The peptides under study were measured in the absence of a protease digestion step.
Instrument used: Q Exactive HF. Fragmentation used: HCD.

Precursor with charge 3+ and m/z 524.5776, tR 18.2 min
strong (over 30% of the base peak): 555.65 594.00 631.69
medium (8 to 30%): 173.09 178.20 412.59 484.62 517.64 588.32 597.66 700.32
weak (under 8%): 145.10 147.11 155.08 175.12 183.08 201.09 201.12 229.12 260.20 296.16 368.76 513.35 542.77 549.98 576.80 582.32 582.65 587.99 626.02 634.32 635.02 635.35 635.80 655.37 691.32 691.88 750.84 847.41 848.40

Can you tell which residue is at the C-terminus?
Lysine (K)

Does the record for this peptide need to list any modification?
No modification to report.

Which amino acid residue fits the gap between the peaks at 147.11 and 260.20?
A residue mass of 113.08, that of leucine or isoleucine (L/I), matches the observed gap of 113.09.

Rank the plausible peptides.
{"ATEGEHVDSAAEDLK": "very strong"}

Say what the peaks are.
173.09: b2, 700.32: y13^2+, 155.08: b2-H2O, 691.32: y13-H2O^2+, 635.80: y12^2+, 260.20: y2, 848.40: y8, 145.10: a2, 750.84: y14^2+, 147.11: y1, 542.77: y10^2+

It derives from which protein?
Uncharacterized protein (LOC112281545, A9TQB2), residues 2 to 16.